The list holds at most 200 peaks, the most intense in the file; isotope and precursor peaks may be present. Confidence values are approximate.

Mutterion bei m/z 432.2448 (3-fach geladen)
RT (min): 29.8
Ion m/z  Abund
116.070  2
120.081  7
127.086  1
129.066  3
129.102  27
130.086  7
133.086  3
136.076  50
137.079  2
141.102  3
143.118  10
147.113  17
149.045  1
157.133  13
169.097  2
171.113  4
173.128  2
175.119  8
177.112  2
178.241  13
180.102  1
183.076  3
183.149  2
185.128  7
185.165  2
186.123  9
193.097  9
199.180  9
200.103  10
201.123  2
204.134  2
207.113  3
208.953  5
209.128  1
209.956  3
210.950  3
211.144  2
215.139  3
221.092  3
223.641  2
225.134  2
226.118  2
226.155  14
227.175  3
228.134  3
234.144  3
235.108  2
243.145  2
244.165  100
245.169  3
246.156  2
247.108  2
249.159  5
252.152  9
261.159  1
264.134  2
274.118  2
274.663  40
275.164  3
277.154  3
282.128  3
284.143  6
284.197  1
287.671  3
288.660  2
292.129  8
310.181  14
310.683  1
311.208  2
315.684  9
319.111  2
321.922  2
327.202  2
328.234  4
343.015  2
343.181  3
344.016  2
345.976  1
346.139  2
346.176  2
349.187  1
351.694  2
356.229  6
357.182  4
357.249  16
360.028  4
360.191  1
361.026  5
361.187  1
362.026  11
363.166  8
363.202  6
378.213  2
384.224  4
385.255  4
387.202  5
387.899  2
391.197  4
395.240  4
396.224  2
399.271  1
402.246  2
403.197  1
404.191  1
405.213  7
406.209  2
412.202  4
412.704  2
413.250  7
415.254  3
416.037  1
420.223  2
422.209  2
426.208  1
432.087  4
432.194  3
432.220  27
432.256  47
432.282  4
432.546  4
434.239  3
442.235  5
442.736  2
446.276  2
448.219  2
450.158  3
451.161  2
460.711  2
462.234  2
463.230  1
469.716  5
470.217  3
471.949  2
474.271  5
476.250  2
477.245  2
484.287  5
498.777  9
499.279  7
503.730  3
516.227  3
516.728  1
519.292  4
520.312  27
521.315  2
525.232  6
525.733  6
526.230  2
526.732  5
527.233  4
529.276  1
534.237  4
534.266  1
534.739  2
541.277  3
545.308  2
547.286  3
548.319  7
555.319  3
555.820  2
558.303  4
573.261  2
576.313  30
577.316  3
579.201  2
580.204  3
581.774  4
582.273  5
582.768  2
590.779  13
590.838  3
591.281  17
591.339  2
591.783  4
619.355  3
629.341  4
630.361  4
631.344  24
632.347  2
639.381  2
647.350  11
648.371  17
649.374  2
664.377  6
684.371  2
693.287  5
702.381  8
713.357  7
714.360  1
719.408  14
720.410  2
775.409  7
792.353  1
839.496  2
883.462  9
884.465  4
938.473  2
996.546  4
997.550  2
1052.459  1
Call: GKGLGYAQYLPK
Match confidence: 99%
Mods: none
Elemental formula: C61H95N15O16
Calculated monoisotopic mass: 1293.7081 Da
Precursor error: +3.4 ppm
Share of listed intensity explained: 47%
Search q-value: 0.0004
Source protein: Mitochondrial inner membrane m-AAA protease component AFG3L2 (AFG3L2, Q9Y4W6)
Protein positions: 600-611
Species: Homo sapiens
Ion assignments:
ion	m/z
y1-H2O	129.102
y1-NH3	130.086
immonium Y	136.076
immonium Y iso1	137.079
internal GL-CO	143.118
y1	147.113
b2-NH3	169.097
internal GL	171.113
internal LP-CO	183.149
b2	186.123
internal GY-CO	193.097
internal AQ	200.103
internal YA-CO	207.113
internal LP	211.144
internal GY	221.092
b3-H2O	225.134
b3-NH3	226.118
y2-H2O	226.155
internal GLG	228.134
internal YA	235.108
b3	243.145
y2	244.165
y2 iso1	245.169
internal YL-CO	249.159
internal QY-CO	264.134
internal YL	277.154
b6++	288.660
internal QY	292.129
a4	328.234
y6-NH3++	351.694
b4	356.229
y3	357.249
internal YAQ	363.166
a5	385.255
internal GLGY	391.197
b5-H2O	395.240
b5-NH3	396.224
internal QYL	405.213
b5	413.250
internal AQYL	476.250
y4	520.312
y4 iso1	521.315
internal YAQY	526.230
a6	548.319
b6-H2O	558.303
b6	576.313
b6 iso1	577.316
y11++	619.355
b7-H2O	629.341
y5-NH3	631.344
y5-NH3 iso1	632.347
b7	647.350
y5	648.371
y5 iso1	649.374
y6-NH3	702.381
y6	719.408
y6 iso1	720.410
b8	775.409
b9	938.473

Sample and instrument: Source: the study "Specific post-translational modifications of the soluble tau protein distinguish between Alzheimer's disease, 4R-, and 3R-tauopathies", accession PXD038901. Biological source: Homo sapiens. Recorded for this sample: material: post mortem brain cortex. The proteins underwent trypsin digestion. Run on Orbitrap Fusion Lumos, fragmented with HCD.